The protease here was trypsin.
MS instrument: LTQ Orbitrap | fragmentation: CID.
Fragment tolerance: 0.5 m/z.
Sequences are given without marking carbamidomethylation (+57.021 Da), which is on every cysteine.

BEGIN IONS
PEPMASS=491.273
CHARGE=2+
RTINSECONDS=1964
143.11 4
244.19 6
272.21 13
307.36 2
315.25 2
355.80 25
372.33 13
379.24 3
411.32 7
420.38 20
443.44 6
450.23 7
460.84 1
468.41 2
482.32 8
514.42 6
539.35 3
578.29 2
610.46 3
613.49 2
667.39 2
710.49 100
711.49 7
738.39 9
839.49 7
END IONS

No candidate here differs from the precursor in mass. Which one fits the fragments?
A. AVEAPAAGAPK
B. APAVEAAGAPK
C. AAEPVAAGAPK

Final answer: C, AAEPVAAGAPK.

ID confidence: almost certain, 99%
Labelled peaks: y3 +APK (315.25) | y4 +G (372.33) | y5 +A (443.44) | y6 +A (514.42) | y7 +V (613.49) | y7++ (307.36) | y8 +P (710.49) | y8++ (355.80) | y9 +E (839.49) | y9++ (420.38) | b2 +AA (143.11) | b3 +E (272.21) | b5 +PV (468.41) | b6 +A (539.35) | b7 +A (610.46) | b8 +G (667.39) | b9 +A (738.39) | y9-H2O++ (411.32) | b5-H2O (450.23) | p-H2O++ (482.32) | y8 iso1 (711.49)